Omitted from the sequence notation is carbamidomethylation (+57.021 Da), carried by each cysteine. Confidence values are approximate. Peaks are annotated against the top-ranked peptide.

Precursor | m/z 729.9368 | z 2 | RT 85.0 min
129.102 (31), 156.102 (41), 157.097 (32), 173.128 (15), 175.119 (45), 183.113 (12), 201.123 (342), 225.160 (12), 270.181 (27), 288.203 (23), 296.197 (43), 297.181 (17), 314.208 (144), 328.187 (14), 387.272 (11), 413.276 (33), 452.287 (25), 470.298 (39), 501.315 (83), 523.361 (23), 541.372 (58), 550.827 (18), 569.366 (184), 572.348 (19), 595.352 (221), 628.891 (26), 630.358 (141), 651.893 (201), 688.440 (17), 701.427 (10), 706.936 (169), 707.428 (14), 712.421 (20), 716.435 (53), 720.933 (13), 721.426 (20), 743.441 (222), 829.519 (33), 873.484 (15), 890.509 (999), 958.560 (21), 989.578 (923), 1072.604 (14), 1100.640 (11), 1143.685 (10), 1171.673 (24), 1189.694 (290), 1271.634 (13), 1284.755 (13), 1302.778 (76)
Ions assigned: 175.119 y1 +R, 288.203 y2 +I, 387.272 y3 +V, 501.315 y4 +N, 630.358 y5 +E, 743.441 y6 +L, 890.509 y7 +F, 989.578 y8 +V, 1189.694 y9 +K[Lactyl], 595.352 y9(2+), 1302.778 y10 +L, 651.893 y10(2+), 701.427 y11(2+) +V, 157.097 b2 +GV, 270.181 b3 +L, 470.298 b4 +K[Lactyl], 569.366 b5 +V, 716.435 b6 +F, 829.519 b7 +L, 958.560 b8 +E, 1072.604 b9 +N, 1171.673 b10 +V, 1284.755 b11 +I, 873.484 y7-NH3, 452.287 b4-H2O, 129.102 a2, 541.372 a5, 688.440 a6, 1143.685 a10, 720.933 prec-H2O(2+), 721.426 prec-NH3(2+), 314.208 LK[Lactyl] internal, 413.276 VLK[Lactyl] internal
Candidate peptides:
- GVLK[Lactyl]VFLENVIR	0.75
Neutral mass: 1457.859 Da

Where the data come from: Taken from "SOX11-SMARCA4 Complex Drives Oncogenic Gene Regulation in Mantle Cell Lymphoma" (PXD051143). The biological source of the sample is Homo sapiens. Sample conditions: strain: JVM2; material: nuclear protein extract; genotype: BioID2-SOX11 fusion; treatment: doxycycline 0.1 ug/mL and biotin 50 uM; time: 24 h; extract: streptavidin pull-down of biotinylated proteins. Digestion protease: trypsin. Spectra were acquired by HCD fragmentation; the instrument was Orbitrap Fusion Lumos.